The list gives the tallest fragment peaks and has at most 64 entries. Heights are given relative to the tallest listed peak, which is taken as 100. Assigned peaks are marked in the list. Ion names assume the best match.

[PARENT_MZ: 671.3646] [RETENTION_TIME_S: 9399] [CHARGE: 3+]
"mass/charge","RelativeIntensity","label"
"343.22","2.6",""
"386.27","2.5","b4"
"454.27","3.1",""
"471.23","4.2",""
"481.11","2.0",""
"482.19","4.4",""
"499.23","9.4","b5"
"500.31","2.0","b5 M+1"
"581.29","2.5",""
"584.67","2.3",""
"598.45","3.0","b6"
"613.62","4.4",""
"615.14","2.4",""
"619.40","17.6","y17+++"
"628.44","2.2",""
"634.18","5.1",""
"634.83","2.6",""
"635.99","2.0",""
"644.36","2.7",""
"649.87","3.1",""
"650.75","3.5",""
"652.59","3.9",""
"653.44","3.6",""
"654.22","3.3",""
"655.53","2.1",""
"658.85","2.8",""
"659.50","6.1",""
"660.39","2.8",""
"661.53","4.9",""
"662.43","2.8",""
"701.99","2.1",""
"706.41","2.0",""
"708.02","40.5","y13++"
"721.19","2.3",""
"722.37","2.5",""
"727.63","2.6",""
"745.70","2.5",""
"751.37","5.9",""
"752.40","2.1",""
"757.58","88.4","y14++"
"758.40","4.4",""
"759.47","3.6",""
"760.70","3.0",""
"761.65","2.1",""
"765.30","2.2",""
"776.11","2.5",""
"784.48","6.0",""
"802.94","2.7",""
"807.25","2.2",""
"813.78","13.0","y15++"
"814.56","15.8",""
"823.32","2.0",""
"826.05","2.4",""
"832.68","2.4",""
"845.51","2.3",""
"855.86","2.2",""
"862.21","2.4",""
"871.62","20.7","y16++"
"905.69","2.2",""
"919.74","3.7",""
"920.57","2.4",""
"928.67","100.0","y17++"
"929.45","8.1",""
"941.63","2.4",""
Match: GVNDIVFDIASVANSHLLK (good, 90%)
Theoretical neutral mass: 2011.0738 Da
Explained intensity: 62%
Bonds covered: 5 of 18
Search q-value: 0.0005
Measured neutral mass: 2011.072 Da

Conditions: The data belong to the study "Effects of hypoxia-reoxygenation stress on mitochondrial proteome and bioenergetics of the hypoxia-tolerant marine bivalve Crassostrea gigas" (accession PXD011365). Material from Magallana gigas was analysed. The sample: material: gill mitochondria; extract: phosphoprotein-enriched mitochondrial proteins. Enzyme used for proteolysis: trypsin. The fragmentation method was CID. Fragment masses are of low resolution, good to about 0.5 m/z.